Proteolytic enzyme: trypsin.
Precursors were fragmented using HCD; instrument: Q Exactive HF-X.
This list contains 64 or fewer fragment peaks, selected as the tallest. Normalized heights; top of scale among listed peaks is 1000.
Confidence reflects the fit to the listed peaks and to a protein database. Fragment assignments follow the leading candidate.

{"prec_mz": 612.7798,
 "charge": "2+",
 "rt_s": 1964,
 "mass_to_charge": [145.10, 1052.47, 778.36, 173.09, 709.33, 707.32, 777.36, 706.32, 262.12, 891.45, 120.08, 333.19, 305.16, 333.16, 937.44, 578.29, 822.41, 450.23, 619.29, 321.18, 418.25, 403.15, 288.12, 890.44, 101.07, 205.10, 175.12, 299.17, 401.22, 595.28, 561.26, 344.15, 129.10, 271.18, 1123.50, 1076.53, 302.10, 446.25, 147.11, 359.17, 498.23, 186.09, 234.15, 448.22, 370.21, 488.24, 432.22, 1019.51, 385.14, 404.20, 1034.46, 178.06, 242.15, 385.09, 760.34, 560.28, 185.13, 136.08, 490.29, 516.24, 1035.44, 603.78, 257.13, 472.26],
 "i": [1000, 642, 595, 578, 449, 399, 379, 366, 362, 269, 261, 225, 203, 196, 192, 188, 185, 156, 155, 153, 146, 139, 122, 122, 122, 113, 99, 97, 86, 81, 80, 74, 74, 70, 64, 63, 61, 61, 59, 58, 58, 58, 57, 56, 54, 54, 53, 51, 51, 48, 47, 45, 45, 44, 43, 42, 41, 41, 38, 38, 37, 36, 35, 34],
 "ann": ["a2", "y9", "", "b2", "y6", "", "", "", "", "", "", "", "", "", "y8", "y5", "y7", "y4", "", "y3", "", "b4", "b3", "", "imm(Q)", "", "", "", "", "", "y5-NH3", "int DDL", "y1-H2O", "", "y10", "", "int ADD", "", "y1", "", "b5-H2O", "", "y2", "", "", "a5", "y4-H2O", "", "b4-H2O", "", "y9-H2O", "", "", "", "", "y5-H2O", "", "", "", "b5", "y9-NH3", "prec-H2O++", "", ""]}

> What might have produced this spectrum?
TADDLMQESSK
Confidence: almost certain
Alternative assignments: none

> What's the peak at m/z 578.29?
The ion y5 gives the peak at m/z 578.29; it corresponds to the last 5 residues (QESSK), charge 1+.

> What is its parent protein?
Membrane protein insertase YidC (yidC, A0AB35FXM8, Leuconostoc gelidum), residues 262 to 272 (not unique: other genes encoding it, 1).

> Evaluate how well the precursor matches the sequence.
The error is +9.0 ppm relative to the theoretical m/z of 612.7743.